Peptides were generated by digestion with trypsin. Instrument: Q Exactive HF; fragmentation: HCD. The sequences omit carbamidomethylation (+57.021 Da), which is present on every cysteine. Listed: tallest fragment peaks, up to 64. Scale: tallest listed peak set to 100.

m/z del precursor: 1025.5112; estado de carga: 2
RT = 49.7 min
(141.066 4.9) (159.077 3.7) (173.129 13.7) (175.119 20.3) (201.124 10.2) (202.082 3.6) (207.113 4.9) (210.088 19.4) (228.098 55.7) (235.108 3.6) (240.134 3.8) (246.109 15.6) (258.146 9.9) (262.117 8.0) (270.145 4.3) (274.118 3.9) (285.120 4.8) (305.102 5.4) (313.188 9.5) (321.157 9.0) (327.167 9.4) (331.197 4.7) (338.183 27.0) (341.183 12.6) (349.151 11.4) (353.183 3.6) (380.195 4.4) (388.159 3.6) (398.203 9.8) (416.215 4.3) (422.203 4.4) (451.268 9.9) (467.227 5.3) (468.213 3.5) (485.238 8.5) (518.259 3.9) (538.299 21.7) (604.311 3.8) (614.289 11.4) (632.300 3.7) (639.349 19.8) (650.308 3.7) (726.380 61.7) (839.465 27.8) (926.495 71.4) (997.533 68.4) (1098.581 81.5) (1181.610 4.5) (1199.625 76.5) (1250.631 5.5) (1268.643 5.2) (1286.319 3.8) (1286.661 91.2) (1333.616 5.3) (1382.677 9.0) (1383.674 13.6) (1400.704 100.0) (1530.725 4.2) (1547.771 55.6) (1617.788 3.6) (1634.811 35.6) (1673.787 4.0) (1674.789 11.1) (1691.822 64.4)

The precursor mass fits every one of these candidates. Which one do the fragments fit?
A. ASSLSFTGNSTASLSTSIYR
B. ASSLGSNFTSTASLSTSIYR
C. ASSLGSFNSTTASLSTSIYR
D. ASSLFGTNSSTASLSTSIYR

Best fit: C

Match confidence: almost certain, 99%
Peak labels: y1 = 175.119 | y2 = 338.183 | y3 = 451.268 | y4 = 538.299 | y5 = 639.349 | y6 = 726.380 | y7 = 839.465 | y8 = 926.495 | y9 = 997.533 | y10 = 1098.581 | y11 = 1199.625 | y12 = 1286.661 | y13 = 1400.704 | y14 = 1547.771 | y15 = 1634.811 | y16 = 1691.822 | b2 = 159.077 | b3 = 246.109 | b5 = 416.215 | y2-NH3 = 321.157 | y11-H2O = 1181.610 | y12-H2O = 1268.643 | y13-NH3 = 1383.674 | y15-NH3 = 1617.788 | y16-NH3 = 1674.789 | b2-H2O = 141.066 | b3-H2O = 228.098 | b4-H2O = 341.183 | b5-H2O = 398.203 | b6-H2O = 485.238 | b7-H2O = 632.300 | SL-CO internal = 173.129 | SL internal = 201.124 | NS internal = 202.082 | SF-CO internal = 207.113 | SF internal = 235.108 | SLG-H2O internal = 240.134 | SLG internal = 258.146 | FN internal = 262.117 | SFN internal = 349.151